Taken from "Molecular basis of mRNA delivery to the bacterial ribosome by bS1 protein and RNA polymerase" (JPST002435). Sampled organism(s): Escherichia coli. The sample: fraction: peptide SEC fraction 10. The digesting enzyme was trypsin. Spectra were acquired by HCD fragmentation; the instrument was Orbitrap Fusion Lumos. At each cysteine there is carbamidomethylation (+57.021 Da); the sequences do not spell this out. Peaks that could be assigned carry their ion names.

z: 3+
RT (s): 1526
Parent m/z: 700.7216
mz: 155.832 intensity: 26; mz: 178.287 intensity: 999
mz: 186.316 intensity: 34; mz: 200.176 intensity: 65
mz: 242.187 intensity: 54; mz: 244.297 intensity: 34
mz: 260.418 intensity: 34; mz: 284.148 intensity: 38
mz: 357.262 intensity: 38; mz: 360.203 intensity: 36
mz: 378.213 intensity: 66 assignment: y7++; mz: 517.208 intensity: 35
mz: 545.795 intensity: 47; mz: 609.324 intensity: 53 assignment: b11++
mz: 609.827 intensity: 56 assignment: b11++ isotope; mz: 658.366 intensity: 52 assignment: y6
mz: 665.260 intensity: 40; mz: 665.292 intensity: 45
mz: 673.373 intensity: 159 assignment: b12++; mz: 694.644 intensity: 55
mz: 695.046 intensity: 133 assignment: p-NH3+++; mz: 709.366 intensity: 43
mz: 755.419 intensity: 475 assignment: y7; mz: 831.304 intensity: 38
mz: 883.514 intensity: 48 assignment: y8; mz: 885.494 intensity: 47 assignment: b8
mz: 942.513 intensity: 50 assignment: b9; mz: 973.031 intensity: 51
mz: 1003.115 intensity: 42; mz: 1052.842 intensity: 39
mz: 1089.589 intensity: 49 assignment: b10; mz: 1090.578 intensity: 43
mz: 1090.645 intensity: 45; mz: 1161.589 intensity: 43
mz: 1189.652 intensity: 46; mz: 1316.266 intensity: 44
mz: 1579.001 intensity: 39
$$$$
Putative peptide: RKGSSLQQGFQKPAQAVNR
Assignment confidence: 0.90
Matched intensity: 37%; Protein match: Translation initiation factor IF-2 (infB, P0A706); Position in protein: 290-308; Organism: Escherichia coli; Precursor neutral mass: 2099.143 Da; Stretches of unproven order: R1-Q8, A14-R19